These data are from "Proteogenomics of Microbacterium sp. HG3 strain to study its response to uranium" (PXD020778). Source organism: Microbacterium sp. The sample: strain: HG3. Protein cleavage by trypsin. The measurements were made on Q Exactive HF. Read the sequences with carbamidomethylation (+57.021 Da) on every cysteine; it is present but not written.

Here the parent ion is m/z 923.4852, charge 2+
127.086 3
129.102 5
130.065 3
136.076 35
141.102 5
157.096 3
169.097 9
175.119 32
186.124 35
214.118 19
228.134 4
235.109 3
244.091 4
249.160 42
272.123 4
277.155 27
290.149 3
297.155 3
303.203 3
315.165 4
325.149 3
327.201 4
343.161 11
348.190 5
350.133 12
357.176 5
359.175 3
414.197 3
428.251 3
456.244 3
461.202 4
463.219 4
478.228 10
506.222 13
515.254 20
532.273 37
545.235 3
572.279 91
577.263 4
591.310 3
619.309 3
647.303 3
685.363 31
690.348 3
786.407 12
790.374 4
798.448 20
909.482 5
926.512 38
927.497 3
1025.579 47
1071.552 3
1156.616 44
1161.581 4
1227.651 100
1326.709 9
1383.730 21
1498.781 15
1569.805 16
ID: IYADGVAMVQLLGPQDR - 99%
Modified residues: none
Intensity explained: 77%
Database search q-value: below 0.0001
Source protein: PhoH-like protein (F6W70_09560, A0A4Y4B337)
Protein positions: 23-39
Precursor neutral mass: 1844.956 Da
Assigned peaks: 1227.651 [y11] | 572.279 [y5] | 1025.579 [y9] | 1156.616 [y10] | 249.160 [a2] | 926.512 [y8] | 136.076 [Y immonium] | 175.119 [y1] | 685.363 [y6] | 277.155 [b2] | 1383.730 [y13] | 798.448 [y7] | 515.254 [y4] | 1569.805 [y15] | 1498.781 [y14] | 350.133 [internal YAD] | 343.161 [internal ADGV] | 1326.709 [y12] | 348.190 [b3] | 129.102 [internal GV-CO] | 909.482 [y8-NH3] | 272.123 [internal DGV] | 463.219 [b4] | 244.091 [internal QD] | 228.134 [internal VQ] | 619.309 [b6] | 157.096 [internal GV] | 690.348 [b7] | 591.310 [a6] | 359.175 [internal MVQ] | 235.109 [internal YA] | 290.149 [y2]